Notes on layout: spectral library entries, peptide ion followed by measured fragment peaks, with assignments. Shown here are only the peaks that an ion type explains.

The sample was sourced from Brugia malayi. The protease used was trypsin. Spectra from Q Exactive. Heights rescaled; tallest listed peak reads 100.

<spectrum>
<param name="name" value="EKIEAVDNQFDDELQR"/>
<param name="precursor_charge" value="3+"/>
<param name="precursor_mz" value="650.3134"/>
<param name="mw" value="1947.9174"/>
<peak_mz>101.0710 102.0549 112.0869 120.0807 143.1173 158.0921 171.1123 175.1184 201.0865 215.1384 230.0765 231.0600 240.1337 243.1335 245.0760 258.1438 286.1498 303.1768 314.1703 353.2171 360.1030 371.2281 416.2600 450.2263 482.2599 500.2684 527.2899 545.3026 553.2971 652.3616 660.3296 670.3731 767.3904 775.3555 785.4011 922.4225</peak_mz>
<abundance>17 22 9 100 16 7 8 39 10 11 14 12 33 8 11 13 11 15 7 9 11 10 17 5 7 6 6 24 7 14 32 10 7 60 7 42</abundance>
<annotation>"immonium Q" "a1" "immonium R-NH3" "immonium F" "internal AV-CO" "y1-NH3" "internal AV" "y1" "internal EA" "internal IE-CO" "internal DN" "internal DD" "b2-H2O" "internal IE" "internal DE" "b2" "y2-NH3" "y2" "internal IEA" "b3-H2O" "internal DDE" "b3" "y3" "b8(2+)" "b4-H2O" "b4" "y4-H2O" "y4" "b5-H2O" "b6-H2O" "y5" "b6" "b7-H2O" "y6" "b7" "y7"</annotation>
</spectrum>
Reliability: 99%

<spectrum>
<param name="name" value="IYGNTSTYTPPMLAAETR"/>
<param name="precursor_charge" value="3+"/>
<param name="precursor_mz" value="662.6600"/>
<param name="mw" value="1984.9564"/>
<peak_mz>102.0550 104.0528 112.0868 136.0753 158.0918 175.1184 195.1122 201.1053 216.0972 229.0995 249.1587 273.1188 276.1655 277.1530 326.1511 444.7309 476.2429 493.2581 547.2814 660.3662 720.3091 791.4037 846.9021 888.4563 985.5082</peak_mz>
<abundance>19 17 9 96 13 31 11 15 10 13 25 7 37 9 8 15 16 100 30 28 9 20 11 60 49</abundance>
<annotation>"immonium E" "immonium M" "immonium R-NH3" "immonium Y" "y1-NH3" "y1" "internal PP" "internal PM-CO" "internal NT" "internal PM" "a2" "internal GNT" "y2" "b2" "internal PPM" "y8(2+)" "y4" "y9(2+)" "y5" "y6" "b7-NH3" "y7" "y16-NH3(2+)" "y8" "y9"</annotation>
</spectrum>
Reliability: 99%